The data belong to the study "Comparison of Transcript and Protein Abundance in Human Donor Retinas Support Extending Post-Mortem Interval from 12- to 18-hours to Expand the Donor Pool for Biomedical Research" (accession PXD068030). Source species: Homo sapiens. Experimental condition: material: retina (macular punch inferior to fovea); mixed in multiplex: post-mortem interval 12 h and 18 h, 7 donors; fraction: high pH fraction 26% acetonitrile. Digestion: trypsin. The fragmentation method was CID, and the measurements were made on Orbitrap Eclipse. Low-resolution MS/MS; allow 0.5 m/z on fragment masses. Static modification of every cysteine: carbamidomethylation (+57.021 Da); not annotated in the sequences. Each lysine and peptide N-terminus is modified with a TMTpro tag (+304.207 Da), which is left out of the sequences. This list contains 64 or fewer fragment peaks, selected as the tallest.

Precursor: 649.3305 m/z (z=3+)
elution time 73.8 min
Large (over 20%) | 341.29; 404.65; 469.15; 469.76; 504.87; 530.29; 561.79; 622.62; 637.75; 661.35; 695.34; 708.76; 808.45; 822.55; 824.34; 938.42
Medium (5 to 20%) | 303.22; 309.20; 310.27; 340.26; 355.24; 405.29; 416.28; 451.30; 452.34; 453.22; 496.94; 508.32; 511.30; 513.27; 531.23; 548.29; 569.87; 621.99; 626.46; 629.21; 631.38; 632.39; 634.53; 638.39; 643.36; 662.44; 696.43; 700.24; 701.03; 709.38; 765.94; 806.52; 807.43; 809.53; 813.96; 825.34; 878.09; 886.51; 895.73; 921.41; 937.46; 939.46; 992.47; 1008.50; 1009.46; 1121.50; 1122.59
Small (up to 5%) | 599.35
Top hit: AGDFLEANYMNLQR
Match confidence: 99%
Mods: only the fixed ones; From protein: Complement C3 (C3, P01024); Taxon: Homo sapiens
Fragment assignments: 303.22 = y2, 405.29 = a2, 416.28 = y3, 469.76 = y7²⁺, 504.87 = b7²⁺, 513.27 = y4-NH3, 530.29 = y4, 531.23 = y4+i, 548.29 = b3, 561.79 = b8²⁺, 569.87 = y9²⁺, 626.46 = y10²⁺, 634.53 = b9-H2O²⁺, 661.35 = y5, 662.44 = y5+i, 695.34 = b4, 696.43 = b4+i, 708.76 = b10²⁺, 765.94 = b11²⁺, 807.43 = y6-NH3, 808.45 = b5, 809.53 = b5+i, 822.55 = b12²⁺, 824.34 = y6, 825.34 = y6+i, 886.51 = b13²⁺, 921.41 = y7-NH3, 937.46 = b6, 938.42 = y7, 939.46 = y7+i, 992.47 = y8-NH3, 1008.50 = b7, 1009.46 = y8, 1121.50 = y9-NH3, 1122.59 = b8